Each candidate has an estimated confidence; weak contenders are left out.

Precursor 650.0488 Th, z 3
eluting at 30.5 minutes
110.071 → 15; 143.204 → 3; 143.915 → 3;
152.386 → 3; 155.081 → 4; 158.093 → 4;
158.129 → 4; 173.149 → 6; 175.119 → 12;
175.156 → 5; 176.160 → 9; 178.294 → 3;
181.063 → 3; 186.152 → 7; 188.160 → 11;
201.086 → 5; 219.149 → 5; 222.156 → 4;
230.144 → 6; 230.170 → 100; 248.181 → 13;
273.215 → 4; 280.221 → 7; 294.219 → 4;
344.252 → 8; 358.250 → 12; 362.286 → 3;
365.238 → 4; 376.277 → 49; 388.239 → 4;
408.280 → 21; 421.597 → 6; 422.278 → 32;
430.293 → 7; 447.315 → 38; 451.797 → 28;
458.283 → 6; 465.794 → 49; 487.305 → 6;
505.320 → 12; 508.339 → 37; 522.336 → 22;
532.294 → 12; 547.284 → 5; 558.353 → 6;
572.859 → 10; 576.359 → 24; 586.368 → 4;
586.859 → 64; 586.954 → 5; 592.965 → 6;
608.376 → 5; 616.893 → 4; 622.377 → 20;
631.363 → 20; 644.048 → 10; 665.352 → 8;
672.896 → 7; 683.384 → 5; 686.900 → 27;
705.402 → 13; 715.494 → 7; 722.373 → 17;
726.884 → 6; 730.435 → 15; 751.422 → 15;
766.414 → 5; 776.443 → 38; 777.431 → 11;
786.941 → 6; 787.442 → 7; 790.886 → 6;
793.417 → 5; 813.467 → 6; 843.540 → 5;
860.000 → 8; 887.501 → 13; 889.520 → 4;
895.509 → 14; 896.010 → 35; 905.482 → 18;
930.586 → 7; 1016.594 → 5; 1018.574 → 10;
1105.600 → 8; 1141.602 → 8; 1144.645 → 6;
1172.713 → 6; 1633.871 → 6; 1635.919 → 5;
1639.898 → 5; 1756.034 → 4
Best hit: (tmt)-K(tmt)QQSLEAEEAK(tmt) [99%]
Modified residues: a TMT 6/10/11-plex tag on the N-terminus, a TMT 6/10/11-plex tag on K1 and a TMT 6/10/11-plex tag on K11
Error: +0.0 ppm
Intensity explained: 53%
Bonds covered: 10 of 10
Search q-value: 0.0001
Protein match: Drebrin (Dbn1, Q9QXS6)
Position in protein: 238-248
Taxon: Mus musculus
Precursor neutral mass: 1947.125 Da
Peak identities: 376.277 -> y1 +K(tmt) | 447.315 -> y2 +A | 576.359 -> y3 +E | 705.402 -> y4 +E | 776.443 -> y5 +A | 905.482 -> y6 +E | 1018.574 -> y7 +L | 1105.600 -> y8 +S | 294.219 -> b1^2 +(tmt)-K(tmt) | 715.494 -> b2 +Q | 358.250 -> b2^2 | 422.278 -> b3^2 +Q | 930.586 -> b4 +S | 465.794 -> b4^2 | 522.336 -> b5^2 +L | 1172.713 -> b6 +E | 586.859 -> b6^2 | 622.377 -> b7^2 +A | 686.900 -> b8^2 +E | 751.422 -> b9^2 +E | 786.941 -> b10^2 +A | 430.293 -> y2-NH3 | 558.353 -> y3-H2O | 644.048 -> parent-H2O^3 | 201.086 -> int. EA | 230.170 -> whole tag | 787.442 -> b10^2+i

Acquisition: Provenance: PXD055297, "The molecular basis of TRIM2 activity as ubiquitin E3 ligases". Organisms in this study: Homo sapiens and Mus musculus. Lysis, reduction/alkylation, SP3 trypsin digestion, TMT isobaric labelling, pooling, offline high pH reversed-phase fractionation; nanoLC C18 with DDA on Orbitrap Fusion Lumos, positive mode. Experimental condition: method: TMT isobaric labelling, high pH reversed-phase fractionation, nanoLC-MS/MS DDA; fraction: fraction 11. Enzyme: trypsin. The fragments were produced by HCD.